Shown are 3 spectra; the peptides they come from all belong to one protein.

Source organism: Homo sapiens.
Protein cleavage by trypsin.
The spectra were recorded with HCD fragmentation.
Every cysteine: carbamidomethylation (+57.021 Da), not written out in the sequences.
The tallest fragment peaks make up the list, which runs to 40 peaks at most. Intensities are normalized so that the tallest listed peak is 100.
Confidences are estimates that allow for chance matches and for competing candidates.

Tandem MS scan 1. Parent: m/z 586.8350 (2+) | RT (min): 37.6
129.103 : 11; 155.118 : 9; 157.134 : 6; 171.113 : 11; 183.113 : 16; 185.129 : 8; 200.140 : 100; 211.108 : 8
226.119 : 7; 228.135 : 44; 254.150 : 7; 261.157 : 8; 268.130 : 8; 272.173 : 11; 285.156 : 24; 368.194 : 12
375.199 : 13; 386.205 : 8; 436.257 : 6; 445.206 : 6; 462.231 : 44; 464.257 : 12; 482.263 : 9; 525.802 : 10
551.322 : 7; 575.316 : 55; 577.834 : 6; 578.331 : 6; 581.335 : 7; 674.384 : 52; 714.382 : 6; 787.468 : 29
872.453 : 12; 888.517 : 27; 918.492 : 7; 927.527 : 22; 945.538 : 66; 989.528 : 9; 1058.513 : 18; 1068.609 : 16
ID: NLGTLVLSNNK [very high, 99%]
Fragment ions: y1-H2O (129.103) | int(LG) (171.113) | a2 (200.140) | b2-NH3 (211.108) | b2 (228.135) | y2 (261.157) | b3-NH3 (268.130) | b3 (285.156) | b4-H2O (368.194) | y3 (375.199) | b4 (386.205) | y4-NH3 (445.206) | y4 (462.231) | b5-NH3 (482.263) | y5 (575.316) | parent-H2O(2+) (577.834) | parent-H2O(2+) 13C (578.331) | b6-NH3 (581.335) | y6 (674.384) | y7 (787.468) | y8 (888.517) | y9-H2O (927.527) | y9 (945.538)

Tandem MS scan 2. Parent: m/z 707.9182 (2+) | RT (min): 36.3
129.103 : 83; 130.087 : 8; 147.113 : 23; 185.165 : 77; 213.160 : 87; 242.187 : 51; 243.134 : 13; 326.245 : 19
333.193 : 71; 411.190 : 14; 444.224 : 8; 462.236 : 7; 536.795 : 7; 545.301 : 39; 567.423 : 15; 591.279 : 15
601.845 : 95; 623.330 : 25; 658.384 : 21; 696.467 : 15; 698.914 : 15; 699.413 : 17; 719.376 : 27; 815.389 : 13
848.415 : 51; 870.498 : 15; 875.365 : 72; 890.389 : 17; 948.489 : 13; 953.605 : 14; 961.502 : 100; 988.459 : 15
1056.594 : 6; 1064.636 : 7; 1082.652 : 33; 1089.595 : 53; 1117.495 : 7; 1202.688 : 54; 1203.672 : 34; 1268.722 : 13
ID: VILKIEKEEWK [very high, 99%]
Fragment ions: y1-H2O (129.103) | y1-NH3 (130.087) | y1 (147.113) | a2 (185.165) | b2 (213.160) | int(LK) (242.187) | int(IE) (243.134) | b3 (326.245) | y2 (333.193) | y3-H2O (444.224) | y3 (462.236) | y8(2+) (545.301) | b5 (567.423) | y4 (591.279) | y9(2+) (601.845) | y10(2+) (658.384) | b6 (696.467) | parent-H2O(2+) (698.914) | parent-NH3(2+) (699.413) | y5 (719.376) | y6 (848.415) | b8 (953.605) | y7 (961.502) | b9-H2O (1064.636) | b9 (1082.652) | y8 (1089.595) | y9 (1202.688) | b10 (1268.722)

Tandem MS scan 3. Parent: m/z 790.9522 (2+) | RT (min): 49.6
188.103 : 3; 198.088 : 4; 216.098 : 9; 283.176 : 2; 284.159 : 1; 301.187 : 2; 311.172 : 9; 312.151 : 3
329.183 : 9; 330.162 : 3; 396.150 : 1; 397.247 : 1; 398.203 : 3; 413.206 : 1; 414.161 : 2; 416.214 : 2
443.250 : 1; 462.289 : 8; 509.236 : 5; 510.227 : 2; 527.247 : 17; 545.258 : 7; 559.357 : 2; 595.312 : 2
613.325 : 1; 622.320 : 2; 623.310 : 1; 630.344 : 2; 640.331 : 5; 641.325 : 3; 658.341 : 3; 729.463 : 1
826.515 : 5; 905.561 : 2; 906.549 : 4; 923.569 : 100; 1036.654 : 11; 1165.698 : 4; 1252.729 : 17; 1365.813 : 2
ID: NTISEIPPGIGLLTR [very high, 99%]
Fragment ions: a2 (188.103) | b2-H2O (198.088) | b2 (216.098) | a3 (301.187) | b3-H2O (311.172) | b3 (329.183) | b4-H2O (398.203) | b4 (416.214) | int(ISEI) (443.250) | y9(2+) (462.289) | b5-H2O (527.247) | b5 (545.258) | y5 (559.357) | a6 (630.344) | b6-H2O (640.331) | b6 (658.341) | y7 (729.463) | y8 (826.515) | y9-H2O (905.561) | y9-NH3 (906.549) | y9 (923.569) | y10 (1036.654) | y11 (1165.698) | y12 (1252.729) | y13 (1365.813)

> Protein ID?
Leucine-rich repeat-containing protein 39 (LRRC39, Q96DD0).

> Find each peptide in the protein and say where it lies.
VILKIEKEEWK (63-73), NTISEIPPGIGLLTR (116-130), NLGTLVLSNNK (246-256).

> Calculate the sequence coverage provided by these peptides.
Sequence coverage: 37/335 residues, 11%.